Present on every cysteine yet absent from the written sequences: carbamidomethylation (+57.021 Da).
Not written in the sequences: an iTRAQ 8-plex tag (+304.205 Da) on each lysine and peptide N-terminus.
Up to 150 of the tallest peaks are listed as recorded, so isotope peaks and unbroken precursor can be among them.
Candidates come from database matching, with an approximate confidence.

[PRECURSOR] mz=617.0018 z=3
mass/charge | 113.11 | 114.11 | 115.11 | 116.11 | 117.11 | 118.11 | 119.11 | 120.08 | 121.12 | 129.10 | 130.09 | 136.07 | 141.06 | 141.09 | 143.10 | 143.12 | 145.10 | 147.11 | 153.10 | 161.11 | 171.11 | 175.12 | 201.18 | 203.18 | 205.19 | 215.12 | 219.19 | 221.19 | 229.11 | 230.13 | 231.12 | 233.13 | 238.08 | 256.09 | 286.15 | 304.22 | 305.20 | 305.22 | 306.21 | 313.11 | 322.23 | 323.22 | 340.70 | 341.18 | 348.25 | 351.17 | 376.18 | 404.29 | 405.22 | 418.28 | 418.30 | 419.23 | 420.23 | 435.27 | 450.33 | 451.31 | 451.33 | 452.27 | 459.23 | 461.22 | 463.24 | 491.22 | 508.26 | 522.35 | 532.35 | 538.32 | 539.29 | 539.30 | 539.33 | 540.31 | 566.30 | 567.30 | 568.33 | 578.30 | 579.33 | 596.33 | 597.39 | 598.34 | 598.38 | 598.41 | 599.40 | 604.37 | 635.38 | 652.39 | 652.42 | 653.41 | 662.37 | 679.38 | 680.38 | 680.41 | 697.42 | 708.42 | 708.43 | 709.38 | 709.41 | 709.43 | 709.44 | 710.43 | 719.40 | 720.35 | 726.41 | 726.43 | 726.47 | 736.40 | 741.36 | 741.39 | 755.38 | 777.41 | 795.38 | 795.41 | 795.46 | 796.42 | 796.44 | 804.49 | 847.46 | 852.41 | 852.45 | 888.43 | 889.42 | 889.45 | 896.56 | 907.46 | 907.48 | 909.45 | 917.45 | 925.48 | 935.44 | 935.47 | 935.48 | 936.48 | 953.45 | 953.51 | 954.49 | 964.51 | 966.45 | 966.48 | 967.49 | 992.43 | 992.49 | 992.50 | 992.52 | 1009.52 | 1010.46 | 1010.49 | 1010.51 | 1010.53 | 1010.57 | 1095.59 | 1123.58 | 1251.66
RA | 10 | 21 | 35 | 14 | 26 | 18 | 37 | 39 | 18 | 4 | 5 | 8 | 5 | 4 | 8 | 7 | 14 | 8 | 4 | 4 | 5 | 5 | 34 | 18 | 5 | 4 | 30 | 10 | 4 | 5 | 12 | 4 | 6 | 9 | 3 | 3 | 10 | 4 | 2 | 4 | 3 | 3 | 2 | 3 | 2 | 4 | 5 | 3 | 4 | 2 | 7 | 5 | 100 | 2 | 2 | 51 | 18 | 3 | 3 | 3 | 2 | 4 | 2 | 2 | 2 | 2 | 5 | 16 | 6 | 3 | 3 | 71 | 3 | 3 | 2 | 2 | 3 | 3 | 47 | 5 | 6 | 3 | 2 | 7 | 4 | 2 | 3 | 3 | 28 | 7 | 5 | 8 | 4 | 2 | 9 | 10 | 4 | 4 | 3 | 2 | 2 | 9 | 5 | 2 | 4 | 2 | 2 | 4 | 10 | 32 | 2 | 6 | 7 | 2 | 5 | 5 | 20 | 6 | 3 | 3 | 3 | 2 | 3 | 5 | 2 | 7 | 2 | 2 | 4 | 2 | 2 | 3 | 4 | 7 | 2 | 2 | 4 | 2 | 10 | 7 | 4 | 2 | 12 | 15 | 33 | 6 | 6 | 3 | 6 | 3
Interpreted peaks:
  451.31 y1 +K
  598.38 y2 +F
  726.43 y3 +Q
  896.56 y5 +GL
  420.23 b1 +D
  567.30 b2 +F
  680.38 b3 +L
  795.41 b4 +D
  852.45 b5 +G
  1010.51 b7 +TG
  1123.58 b8 +L
  1251.66 b9 +Q
  708.42 y3-H2O
  709.41 y3-NH3
  662.37 b3-H2O
  777.41 b4-H2O
  935.48 b6-H2O
  992.50 b7-H2O
  539.30 a2
  652.39 a3
  1095.59 a8
  171.11 int GL
  229.11 int LD
  376.18 int FLD
  113.11 reporter
  114.11 reporter
  115.11 reporter
  116.11 reporter
  117.11 reporter
  118.11 reporter
  119.11 reporter
  121.12 reporter
  796.42 b4 iso1
Best match: DFLDGTGLQFK (high, 99%)
Mass error: -22.0 ppm | Intensity explained: 51% | Bonds covered: 10 of 10 | Neutral mass: 1847.984 Da

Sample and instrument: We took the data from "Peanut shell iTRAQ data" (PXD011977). Taxonomy: Arachis hypogaea. Recorded for this sample: run type: fraction series; material: shell; extract: high-pH reversed-phase peptide fraction; itraq channels: mixed treatment conditions. Protease for the digest: trypsin. Note that the instrument was TripleTOF 5600.